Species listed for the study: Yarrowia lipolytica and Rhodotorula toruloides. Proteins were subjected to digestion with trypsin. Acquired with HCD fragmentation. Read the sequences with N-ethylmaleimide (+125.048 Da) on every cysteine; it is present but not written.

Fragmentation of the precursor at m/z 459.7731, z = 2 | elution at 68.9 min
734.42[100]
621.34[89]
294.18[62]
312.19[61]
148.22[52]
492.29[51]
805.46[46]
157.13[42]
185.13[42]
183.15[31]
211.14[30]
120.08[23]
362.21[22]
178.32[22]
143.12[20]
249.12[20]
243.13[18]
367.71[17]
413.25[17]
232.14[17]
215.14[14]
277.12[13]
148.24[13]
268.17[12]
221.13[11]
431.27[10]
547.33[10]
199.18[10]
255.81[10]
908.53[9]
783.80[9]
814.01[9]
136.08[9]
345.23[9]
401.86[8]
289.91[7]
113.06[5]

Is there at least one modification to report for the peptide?
No reportable modification.

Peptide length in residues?
Length: 8 residues.

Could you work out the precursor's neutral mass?
It is 917.532 Da, since (m/z − 1.00728) × 2 gives that value.

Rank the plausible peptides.
1. LAIEFLGR [near certain]

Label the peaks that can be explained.
120.08	imm. F
157.13	a2
185.13	b2
215.14	internal IE-CO
232.14	y2
243.13	internal IE
249.12	internal EF-CO
277.12	internal EF
345.23	y3
367.71	y6^2
492.29	y4
621.34	y5
734.42	y6
805.46	y7

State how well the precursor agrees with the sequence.
From the calculated m/z, 459.7740, an error of -2.0 ppm follows.